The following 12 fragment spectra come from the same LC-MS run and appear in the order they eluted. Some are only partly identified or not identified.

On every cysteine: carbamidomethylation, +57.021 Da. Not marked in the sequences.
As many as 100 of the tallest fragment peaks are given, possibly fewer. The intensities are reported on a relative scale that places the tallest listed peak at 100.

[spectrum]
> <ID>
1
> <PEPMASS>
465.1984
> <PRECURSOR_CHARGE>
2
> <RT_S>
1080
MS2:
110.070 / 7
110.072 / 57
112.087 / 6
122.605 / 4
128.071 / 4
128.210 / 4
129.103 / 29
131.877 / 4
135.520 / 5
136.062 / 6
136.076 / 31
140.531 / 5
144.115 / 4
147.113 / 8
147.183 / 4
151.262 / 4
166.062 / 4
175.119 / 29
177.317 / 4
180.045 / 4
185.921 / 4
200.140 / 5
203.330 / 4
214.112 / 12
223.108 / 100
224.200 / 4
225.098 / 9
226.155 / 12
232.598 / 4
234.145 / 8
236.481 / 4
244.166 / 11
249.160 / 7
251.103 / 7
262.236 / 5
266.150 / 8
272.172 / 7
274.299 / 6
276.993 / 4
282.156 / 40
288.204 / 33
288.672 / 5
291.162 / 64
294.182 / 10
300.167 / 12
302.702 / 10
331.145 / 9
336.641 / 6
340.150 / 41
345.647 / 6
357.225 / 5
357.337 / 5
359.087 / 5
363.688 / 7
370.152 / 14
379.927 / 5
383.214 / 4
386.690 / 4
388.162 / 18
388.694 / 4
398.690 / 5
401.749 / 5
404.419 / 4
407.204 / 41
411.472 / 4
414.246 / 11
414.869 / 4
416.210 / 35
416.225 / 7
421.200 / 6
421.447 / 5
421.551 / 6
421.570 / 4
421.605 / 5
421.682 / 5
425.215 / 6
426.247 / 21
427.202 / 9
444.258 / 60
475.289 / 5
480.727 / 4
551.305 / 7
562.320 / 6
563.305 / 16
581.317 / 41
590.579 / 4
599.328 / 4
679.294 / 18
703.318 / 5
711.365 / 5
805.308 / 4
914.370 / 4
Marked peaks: y1 at 175.119 | y2 at 288.204 | y5 at 679.294 | y5++ at 340.150 | y6++ at 421.682 | b2 at 251.103 | b3 at 388.162 | y3-H3PO4 at 357.225 | y4-H3PO4 at 444.258 | y5-H3PO4 at 581.317 | y5-H3PO4++ at 291.162 | y5-H2O++ at 331.145 | b3-H2O at 370.152 | a2 at 223.108 | prec-H3PO4++ at 416.210 | int HS at 225.098 | imm H at 110.072 | imm R-NH3 at 112.087 | imm Y at 136.076
Suggested sequence: SYHSS[Phospho]LR
P(correct): 70%
Alternatives: SYHS[Phospho]SLR, 25%

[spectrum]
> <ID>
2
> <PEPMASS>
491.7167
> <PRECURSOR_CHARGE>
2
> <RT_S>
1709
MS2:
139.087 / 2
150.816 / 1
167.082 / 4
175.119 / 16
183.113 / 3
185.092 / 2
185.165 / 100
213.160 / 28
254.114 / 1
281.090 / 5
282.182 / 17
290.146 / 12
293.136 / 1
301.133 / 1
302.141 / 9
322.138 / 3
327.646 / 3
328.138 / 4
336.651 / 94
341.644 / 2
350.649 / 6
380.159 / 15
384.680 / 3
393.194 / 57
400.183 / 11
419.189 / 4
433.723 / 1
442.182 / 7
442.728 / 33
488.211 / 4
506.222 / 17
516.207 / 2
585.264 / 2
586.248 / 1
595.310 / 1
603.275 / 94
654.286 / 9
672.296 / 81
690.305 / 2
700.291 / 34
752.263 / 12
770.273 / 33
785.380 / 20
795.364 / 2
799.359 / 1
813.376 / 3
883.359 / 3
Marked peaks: y1 at 175.119 | y2 at 290.146 | y3 at 419.189 | y4 at 506.222 | y5 at 603.275 | y5++ at 302.141 | y6 at 770.273 | y7 at 883.359 | y7++ at 442.182 | b2 at 213.160 | b3 at 380.159 | y4-H2O at 488.211 | y5-H2O at 585.264 | y5-NH3 at 586.248 | y5-H2O++ at 293.136 | y6-H3PO4 at 672.296 | y6-H2O at 752.263 | y6-H3PO4++ at 336.651 | y7-H3PO4 at 785.380 | y7-H3PO4++ at 393.194 | b3-H3PO4 at 282.182 | b6-H3PO4 at 595.310 | a2 at 185.165 | prec-H3PO4++ at 442.728 | int PS-H2O at 167.082 | int PS at 185.092 | int IS[Phospho] at 281.090
Suggested sequence: VIS[Phospho]PSEDR
P(correct): 99%

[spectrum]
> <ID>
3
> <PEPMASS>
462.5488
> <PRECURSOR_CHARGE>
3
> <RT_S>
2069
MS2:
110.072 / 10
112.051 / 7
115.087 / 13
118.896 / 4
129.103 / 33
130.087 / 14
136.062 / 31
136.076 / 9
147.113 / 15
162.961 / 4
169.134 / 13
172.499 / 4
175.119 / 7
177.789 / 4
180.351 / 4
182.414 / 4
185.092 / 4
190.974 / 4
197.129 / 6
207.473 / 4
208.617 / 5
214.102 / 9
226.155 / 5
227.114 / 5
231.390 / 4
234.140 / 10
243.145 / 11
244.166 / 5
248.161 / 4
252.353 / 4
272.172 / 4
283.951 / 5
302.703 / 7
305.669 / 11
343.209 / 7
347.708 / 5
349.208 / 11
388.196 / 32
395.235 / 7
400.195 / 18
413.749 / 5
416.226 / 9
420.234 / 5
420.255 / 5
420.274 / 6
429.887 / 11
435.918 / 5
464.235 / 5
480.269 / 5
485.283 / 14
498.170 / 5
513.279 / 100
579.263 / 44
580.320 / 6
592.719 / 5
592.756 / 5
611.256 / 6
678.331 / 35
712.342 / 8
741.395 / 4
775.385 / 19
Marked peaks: y1 at 147.113 | y2 at 248.161 | y3 at 349.208 | y4 at 464.235 | y5 at 579.263 | y6 at 678.331 | y7 at 775.385 | y7++ at 388.196 | b4 at 498.170 | b5 at 611.256 | y1-H2O at 129.103 | y1-NH3 at 130.087 | b2-NH3 at 227.114 | b4-H3PO4 at 400.195 | b5-H3PO4 at 513.279 | b6-H3PO4++ at 305.669 | prec-H3PO4+++ at 429.887 | int PV-CO at 169.134 | int PV at 197.129
Suggested sequence: SRS[Phospho]SLPVDDTTK
P(correct): 40%
Alternatives: SRSS[Phospho]LPVDDTTK, 30%; S[Phospho]RSSLPVDDTTK, 25%

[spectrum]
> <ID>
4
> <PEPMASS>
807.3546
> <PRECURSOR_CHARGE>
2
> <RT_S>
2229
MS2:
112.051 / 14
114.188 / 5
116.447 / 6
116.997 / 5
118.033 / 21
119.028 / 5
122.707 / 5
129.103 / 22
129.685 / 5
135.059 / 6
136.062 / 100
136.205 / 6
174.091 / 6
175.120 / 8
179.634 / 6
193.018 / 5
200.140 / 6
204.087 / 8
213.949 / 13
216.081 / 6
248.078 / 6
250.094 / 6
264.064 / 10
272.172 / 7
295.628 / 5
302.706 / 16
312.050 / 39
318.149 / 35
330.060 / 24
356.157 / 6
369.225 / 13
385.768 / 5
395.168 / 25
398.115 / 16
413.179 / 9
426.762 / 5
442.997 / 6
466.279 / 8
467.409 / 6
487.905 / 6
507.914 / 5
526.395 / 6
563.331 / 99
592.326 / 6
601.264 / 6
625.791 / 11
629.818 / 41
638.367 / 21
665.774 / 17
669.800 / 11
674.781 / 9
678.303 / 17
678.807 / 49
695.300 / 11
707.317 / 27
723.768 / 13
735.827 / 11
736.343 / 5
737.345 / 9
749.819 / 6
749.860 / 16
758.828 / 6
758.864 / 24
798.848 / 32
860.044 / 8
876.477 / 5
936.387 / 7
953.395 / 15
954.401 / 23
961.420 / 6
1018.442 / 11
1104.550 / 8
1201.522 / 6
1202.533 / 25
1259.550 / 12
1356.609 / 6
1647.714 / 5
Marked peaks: y1 at 175.120 | y2 at 272.172 | y3 at 369.225 | y4 at 466.279 | y5 at 563.331 | y11 at 1201.522 | y11++ at 601.264 | y13++ at 678.303 | b5 at 356.157 | b6 at 413.179 | b6-H2O at 395.168 | b12-H3PO4 at 953.395
Suggested sequence: SGGGPGPSGS[Phospho]ETPPPPR
P(correct): 45%
Alternatives: SGGGPGPSGSET[Phospho]PPPPR, 30%; SGGGPGPS[Phospho]GSETPPPPR, 20%

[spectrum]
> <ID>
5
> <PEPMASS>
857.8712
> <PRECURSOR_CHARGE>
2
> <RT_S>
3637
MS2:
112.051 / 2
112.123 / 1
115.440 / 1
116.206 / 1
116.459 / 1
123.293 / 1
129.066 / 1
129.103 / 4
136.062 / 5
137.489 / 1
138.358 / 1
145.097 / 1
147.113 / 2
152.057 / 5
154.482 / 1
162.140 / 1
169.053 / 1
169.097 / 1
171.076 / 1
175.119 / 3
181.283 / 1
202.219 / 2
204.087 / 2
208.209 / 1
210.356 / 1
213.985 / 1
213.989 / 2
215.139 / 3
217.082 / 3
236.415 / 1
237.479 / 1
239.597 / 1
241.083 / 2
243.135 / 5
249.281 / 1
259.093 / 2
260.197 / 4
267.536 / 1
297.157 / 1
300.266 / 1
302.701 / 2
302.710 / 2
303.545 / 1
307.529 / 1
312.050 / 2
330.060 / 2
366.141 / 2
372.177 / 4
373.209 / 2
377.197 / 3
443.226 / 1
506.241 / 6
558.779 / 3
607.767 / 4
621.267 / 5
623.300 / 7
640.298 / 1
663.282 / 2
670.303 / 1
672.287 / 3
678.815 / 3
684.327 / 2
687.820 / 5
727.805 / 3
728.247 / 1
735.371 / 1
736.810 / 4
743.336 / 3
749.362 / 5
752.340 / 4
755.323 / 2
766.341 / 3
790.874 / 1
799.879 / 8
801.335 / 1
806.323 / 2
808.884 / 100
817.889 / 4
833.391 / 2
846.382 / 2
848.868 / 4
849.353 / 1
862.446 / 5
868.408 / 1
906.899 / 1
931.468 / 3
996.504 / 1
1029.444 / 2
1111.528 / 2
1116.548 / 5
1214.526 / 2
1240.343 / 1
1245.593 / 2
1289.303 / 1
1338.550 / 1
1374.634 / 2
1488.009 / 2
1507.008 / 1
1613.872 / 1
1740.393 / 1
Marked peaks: y1 at 175.119 | y3 at 377.197 | y4 at 506.241 | y5 at 621.267 | y6 at 749.362 | y7 at 862.446 | y8 at 1029.444 | y10 at 1214.526 | y10++ at 607.767 | y11++ at 672.287 | y12++ at 736.810 | y13++ at 801.335 | b2 at 243.135 | b3 at 372.177 | b11 at 1338.550 | y8-H3PO4 at 931.468 | y10-H3PO4 at 1116.548 | y10-H3PO4++ at 558.779 | y11-H3PO4 at 1245.593 | y11-H3PO4++ at 623.300 | y11-H2O++ at 663.282 | y12-H3PO4 at 1374.634 | y12-H3PO4++ at 687.820 | y12-H2O++ at 727.805 | y13-H3PO4++ at 752.340 | b7-H3PO4 at 755.323 | b8-H3PO4 at 868.408 | b9-H3PO4 at 996.504 | b10-H3PO4 at 1111.528 | a2 at 215.139 | prec-H3PO4++ at 808.884 | prec-H2O++ at 848.868 | prec-NH3++ at 849.353 | int EE-H2O at 241.083 | int EE at 259.093
Suggested sequence: LEEEGQS[Phospho]LKDEMAR
P(correct): 99%

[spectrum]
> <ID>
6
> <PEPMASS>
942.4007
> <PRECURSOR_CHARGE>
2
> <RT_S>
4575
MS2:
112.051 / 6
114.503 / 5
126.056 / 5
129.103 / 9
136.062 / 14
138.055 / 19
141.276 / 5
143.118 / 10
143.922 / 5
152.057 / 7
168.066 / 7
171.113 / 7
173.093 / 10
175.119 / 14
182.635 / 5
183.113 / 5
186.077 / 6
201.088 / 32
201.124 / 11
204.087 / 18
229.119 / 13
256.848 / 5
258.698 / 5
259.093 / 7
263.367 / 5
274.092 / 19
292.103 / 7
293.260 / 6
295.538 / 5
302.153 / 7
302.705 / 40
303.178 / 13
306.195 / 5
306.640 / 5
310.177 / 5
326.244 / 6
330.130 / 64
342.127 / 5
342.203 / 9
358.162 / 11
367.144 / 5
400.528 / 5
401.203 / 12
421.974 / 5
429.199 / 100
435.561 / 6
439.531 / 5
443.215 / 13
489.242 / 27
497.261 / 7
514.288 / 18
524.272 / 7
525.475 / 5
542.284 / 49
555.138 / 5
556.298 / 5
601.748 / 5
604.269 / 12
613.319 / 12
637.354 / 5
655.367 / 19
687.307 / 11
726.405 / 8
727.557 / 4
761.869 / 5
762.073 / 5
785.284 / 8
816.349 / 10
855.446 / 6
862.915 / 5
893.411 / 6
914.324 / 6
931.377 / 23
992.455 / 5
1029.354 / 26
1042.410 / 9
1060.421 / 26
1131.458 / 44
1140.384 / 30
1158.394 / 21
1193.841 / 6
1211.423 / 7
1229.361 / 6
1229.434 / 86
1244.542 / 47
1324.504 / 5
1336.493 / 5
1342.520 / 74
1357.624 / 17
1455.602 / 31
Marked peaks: y1 at 175.119 | y2 at 303.178 | y4 at 489.242 | y5 at 604.269 | y6 at 785.284 | y7 at 914.324 | y8 at 1029.354 | y9 at 1158.394 | y10 at 1229.434 | y11 at 1342.520 | y12 at 1455.602 | b2 at 201.088 | b3 at 330.130 | b4 at 429.199 | b5 at 542.284 | b6 at 655.367 | b7 at 726.405 | b8 at 855.446 | y6-H3PO4 at 687.307 | y7-H3PO4 at 816.349 | y8-H3PO4 at 931.377 | y9-H3PO4 at 1060.421 | y9-H2O at 1140.384 | y10-H3PO4 at 1131.458 | y10-H2O at 1211.423 | y11-H3PO4 at 1244.542 | y11-H2O at 1324.504 | y12-H3PO4 at 1357.624 | b5-H2O at 524.272 | b6-H2O at 637.354 | a2 at 173.093 | a4 at 401.203 | a5 at 514.288 | prec-H3PO4++ at 893.411 | int EV-CO at 201.124 | int EV at 229.119 | int EE at 259.093 | int VIL at 326.244 | int EVI at 342.203 | int EEV at 358.162 | int EDET[Phospho] at 555.138
Suggested sequence: AEEVILAEDET[Phospho]DGEQR
P(correct): 99%

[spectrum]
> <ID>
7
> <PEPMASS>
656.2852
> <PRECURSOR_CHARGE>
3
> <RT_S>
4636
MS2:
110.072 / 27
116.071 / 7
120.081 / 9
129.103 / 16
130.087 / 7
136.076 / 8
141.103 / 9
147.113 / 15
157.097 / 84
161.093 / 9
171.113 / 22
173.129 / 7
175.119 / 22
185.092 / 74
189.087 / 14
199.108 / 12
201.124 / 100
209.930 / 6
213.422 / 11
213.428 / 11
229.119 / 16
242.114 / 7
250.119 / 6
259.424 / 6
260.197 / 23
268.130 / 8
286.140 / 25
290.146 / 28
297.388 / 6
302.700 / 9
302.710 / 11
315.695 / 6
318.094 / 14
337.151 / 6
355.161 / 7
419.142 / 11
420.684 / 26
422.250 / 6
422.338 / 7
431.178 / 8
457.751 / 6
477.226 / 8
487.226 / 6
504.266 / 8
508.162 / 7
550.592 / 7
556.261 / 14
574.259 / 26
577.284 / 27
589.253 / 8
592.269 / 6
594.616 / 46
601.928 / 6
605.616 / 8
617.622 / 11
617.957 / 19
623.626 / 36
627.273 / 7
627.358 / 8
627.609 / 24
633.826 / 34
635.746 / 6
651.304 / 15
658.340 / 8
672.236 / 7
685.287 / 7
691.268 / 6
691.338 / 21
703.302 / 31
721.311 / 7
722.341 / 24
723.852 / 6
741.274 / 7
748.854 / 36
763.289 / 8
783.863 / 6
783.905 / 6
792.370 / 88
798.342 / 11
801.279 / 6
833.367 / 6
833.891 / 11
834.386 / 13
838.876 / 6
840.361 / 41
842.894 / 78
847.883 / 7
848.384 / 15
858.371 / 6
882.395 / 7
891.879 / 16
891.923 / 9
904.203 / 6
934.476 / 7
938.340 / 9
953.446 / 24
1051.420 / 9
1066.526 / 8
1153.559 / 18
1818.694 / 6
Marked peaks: y1 at 175.119 | y2 at 290.146 | y5 at 672.236 | y6 at 801.279 | y7 at 938.340 | y8 at 1051.420 | y15++ at 891.879 | y16+++ at 627.273 | b2 at 185.092 | b3 at 286.140 | y4-H3PO4 at 487.226 | y5-H3PO4 at 574.259 | y6-H3PO4 at 703.302 | y7-H3PO4 at 840.361 | y7-H3PO4++ at 420.684 | y8-H3PO4 at 953.446 | y8-H3PO4++ at 477.226 | y9-H3PO4 at 1066.526 | y10-H3PO4 at 1153.559 | y10-H3PO4++ at 577.284 | y11-H3PO4++ at 633.826 | y12-H3PO4++ at 691.338 | y13-H3PO4++ at 748.854 | y14-H3PO4++ at 792.370 | y15-H3PO4++ at 842.894 | b3-H2O at 268.130 | b4-H2O at 355.161 | b16-H3PO4++ at 847.883 | a2 at 157.097 | prec-H3PO4+++ at 623.626 | int TS-CO at 161.093 | int PT-CO at 171.113 | int IS-CO at 173.129 | int TS at 189.087 | int PT at 199.108 | int IS at 201.124 | int DI at 229.119 | int SDD at 318.094 | int TSDD at 419.142 | int SDDI at 431.178 | imm H at 110.072
Suggested sequence: SPTSDDISLLHESQS[Phospho]DR
P(correct): 90%
Alternatives: SPTSDDISLLHES[Phospho]QSDR, 10%

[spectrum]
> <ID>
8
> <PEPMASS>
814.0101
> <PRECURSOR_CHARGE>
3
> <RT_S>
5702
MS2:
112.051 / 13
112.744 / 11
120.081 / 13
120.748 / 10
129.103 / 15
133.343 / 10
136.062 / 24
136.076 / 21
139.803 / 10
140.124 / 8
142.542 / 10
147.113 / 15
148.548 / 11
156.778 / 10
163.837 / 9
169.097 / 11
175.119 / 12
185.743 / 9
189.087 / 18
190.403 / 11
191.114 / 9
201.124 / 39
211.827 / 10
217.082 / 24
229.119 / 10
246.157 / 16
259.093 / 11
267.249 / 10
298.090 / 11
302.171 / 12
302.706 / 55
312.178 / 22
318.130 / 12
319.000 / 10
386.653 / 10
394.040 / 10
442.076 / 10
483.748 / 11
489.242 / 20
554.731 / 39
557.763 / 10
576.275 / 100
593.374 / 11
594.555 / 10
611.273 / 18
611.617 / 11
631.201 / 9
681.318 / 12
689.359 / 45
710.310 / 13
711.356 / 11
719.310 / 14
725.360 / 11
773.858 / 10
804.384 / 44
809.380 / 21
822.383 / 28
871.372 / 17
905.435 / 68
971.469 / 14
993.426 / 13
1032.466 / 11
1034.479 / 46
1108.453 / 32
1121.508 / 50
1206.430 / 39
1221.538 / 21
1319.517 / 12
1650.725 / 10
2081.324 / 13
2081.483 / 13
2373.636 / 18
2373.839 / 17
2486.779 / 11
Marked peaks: y1 at 175.119 | y2 at 246.157 | y4 at 489.242 | y5 at 576.275 | y6 at 689.359 | y7 at 804.384 | y8 at 905.435 | y9 at 1034.479 | y10 at 1121.508 | b2 at 229.119 | b6 at 710.310 | b7 at 809.380 | b10 at 1206.430 | b11 at 1319.517 | b9-H3PO4 at 993.426 | b10-H3PO4 at 1108.453 | b10-H3PO4++ at 554.731 | b11-H3PO4 at 1221.538 | b11-H3PO4++ at 611.273 | b13-H3PO4++ at 719.310 | a2 at 201.124 | int DT-CO at 189.087 | int DT at 217.082 | int SET at 318.130
Suggested sequence: DLDTHQVS[Phospho]DDLSETDISNEAR
P(correct): 99%

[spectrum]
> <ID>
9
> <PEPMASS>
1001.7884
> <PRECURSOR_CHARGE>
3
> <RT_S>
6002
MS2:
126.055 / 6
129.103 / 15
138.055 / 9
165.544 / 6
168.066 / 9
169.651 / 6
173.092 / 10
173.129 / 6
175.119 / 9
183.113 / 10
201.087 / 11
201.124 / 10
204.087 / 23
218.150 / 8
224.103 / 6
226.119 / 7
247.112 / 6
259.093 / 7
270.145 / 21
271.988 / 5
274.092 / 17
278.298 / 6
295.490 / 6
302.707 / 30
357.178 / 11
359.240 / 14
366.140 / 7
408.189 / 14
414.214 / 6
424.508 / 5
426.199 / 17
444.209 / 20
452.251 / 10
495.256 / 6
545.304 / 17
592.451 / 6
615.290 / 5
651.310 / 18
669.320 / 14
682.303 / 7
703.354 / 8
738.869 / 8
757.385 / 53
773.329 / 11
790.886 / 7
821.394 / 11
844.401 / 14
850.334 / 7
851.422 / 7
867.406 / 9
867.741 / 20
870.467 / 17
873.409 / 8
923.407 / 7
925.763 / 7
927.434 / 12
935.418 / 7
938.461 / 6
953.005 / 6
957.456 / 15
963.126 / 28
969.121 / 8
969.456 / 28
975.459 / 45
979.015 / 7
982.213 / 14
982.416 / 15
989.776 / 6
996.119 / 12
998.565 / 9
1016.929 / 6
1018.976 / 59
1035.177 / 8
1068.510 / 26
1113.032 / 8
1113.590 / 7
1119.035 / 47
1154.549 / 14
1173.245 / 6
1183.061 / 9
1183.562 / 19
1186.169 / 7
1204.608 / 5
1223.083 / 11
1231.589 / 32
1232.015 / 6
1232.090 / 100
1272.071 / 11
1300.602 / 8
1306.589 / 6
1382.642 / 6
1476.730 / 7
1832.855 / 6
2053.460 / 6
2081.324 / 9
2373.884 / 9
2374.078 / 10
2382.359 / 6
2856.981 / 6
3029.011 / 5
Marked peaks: y1 at 175.119 | y3 at 359.240 | y5 at 545.304 | y7 at 757.385 | y8 at 870.467 | y9 at 998.565 | y10 at 1113.590 | y12++ at 703.354 | y13 at 1476.730 | y13++ at 738.869 | y18++ at 975.459 | y19++ at 1018.976 | y20++ at 1068.510 | y21++ at 1119.035 | y22++ at 1154.549 | y23++ at 1183.061 | y24++ at 1231.589 | b2 at 201.124 | y24-NH3++ at 1223.083 | b2-H2O at 183.113 | b3-H2O at 270.145 | b4-H2O at 357.178 | b5-H3PO4 at 444.209 | b8-H3PO4 at 669.320 | b9-H2O at 850.334 | a2 at 173.129 | prec-H3PO4+++ at 969.121 | prec-NH3+++ at 996.119 | int PGA at 226.119 | prec-H3PO4+++ iso1 at 969.456 | y23++ iso1 at 1183.562
Suggested sequence: LSSSS[Phospho]PGATVSPSSSDAEYDKLPDADLAR
P(correct): 55%
Alternatives: LSS[Phospho]SSPGATVSPSSSDAEYDKLPDADLAR, 25%; LSSS[Phospho]SPGATVSPSSSDAEYDKLPDADLAR, 15%

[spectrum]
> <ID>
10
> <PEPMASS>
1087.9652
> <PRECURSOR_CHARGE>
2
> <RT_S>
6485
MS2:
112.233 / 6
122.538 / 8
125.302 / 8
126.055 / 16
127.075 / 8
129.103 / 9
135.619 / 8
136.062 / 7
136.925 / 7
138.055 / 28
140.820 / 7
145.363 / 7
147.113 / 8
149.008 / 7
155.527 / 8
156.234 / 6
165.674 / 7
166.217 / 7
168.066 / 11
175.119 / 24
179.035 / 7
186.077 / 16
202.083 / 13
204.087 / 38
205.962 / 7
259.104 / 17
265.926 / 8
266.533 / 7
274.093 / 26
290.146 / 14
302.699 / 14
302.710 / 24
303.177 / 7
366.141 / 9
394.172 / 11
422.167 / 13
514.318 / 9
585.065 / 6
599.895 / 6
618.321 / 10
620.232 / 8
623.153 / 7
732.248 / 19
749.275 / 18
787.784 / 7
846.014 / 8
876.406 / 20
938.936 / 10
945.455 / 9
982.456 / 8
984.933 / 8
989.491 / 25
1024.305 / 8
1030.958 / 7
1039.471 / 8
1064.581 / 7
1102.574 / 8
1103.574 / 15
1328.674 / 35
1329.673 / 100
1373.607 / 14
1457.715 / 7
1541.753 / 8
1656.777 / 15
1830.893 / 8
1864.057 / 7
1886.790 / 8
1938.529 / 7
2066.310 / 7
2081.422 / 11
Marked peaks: y1 at 175.119 | y2 at 290.146 | y5 at 618.321 | y7 at 876.406 | y8 at 989.491 | y9 at 1102.574 | y11 at 1328.674 | y12 at 1457.715 | b2 at 202.083 | b3 at 259.104 | b4 at 422.167 | b6-H3PO4 at 620.232 | b7-H3PO4 at 749.275 | a4 at 394.172
Suggested sequence: NSGYDT[Phospho]EPEIIEETNIDR
P(correct): 99%

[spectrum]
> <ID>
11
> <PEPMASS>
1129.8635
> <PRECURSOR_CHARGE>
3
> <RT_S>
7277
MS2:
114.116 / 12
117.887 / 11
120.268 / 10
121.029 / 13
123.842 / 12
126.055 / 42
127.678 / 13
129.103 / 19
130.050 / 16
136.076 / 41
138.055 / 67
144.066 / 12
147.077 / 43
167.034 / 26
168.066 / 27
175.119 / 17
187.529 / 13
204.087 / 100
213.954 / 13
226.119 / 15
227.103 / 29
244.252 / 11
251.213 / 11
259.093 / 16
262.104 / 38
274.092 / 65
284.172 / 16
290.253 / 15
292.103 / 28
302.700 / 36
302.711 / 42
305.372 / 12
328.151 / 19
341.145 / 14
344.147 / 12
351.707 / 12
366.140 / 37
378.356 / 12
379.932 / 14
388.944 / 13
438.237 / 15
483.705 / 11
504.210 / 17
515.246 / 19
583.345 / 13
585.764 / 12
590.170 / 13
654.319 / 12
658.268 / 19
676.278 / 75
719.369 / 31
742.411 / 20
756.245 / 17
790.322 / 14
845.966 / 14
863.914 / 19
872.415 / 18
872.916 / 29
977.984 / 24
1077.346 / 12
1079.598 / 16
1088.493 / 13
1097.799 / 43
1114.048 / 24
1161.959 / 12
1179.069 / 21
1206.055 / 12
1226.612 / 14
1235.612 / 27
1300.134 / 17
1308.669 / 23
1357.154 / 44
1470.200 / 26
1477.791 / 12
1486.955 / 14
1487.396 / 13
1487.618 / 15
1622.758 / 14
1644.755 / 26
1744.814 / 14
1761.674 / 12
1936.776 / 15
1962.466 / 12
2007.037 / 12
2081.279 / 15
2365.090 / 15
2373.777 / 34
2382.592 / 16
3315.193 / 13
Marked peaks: y1 at 147.077 | y2 at 262.104 | y6 at 676.278 | y7 at 790.322 | b5 at 515.246 | b7 at 742.411 | b15 at 1644.755 | b16++ at 872.415 | b21++ at 1114.048 | y1-NH3 at 130.050 | y6-H2O at 658.268 | b23-NH3++ at 1226.612 | b16++ iso1 at 872.916
Suggested sequence: KSPSDVKPLPS[Phospho]PDTDVPLSSVEIENPETSDQ
P(correct): 55%
Alternatives: KSPSDVKPLPSPDTDVPLS[Phospho]SVEIENPETSDQ, 15%; KSPSDVKPLPSPDTDVPLSS[Phospho]VEIENPETSDQ, 15%; KSPSDVKPLPSPDT[Phospho]DVPLSSVEIENPETSDQ, 5%

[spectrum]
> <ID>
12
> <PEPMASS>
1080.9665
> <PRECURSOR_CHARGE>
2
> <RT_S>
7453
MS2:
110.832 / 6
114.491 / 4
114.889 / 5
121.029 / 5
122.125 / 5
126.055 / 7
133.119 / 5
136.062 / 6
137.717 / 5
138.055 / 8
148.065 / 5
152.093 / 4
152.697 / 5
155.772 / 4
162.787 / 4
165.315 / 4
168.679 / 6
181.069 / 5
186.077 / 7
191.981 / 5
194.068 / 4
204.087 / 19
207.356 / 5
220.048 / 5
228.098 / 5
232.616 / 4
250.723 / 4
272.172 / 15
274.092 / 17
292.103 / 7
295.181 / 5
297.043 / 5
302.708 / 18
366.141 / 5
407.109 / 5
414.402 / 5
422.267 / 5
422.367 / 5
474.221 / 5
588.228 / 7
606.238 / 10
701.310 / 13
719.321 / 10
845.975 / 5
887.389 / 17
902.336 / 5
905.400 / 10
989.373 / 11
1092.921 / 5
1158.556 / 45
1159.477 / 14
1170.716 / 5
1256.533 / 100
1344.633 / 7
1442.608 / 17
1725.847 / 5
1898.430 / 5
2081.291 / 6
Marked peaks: y2 at 272.172 | y7 at 902.336 | y8 at 989.373 | y10 at 1159.477 | y11 at 1256.533 | y12 at 1442.608 | b7 at 606.238 | b8 at 719.321 | b9 at 905.400 | y11-H3PO4 at 1158.556 | y12-H3PO4 at 1344.633 | b3-H2O at 228.098 | b7-H2O at 588.228 | b8-H2O at 701.310 | b9-H2O at 887.389
Suggested sequence: SSATSGDIWPGLSAYDNS[Phospho]PR
P(correct): 90%

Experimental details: The sample derives from Homo sapiens. Experimental condition: material: brain tissue, hippocampal formation; clinical group: Alzheimer's disease (Braak stage III-IV); extract: Fe(III)-IMAC phosphopeptide enrichment. Proteolysis: trypsin. Data were collected with HCD fragmentation on Q Exactive HF.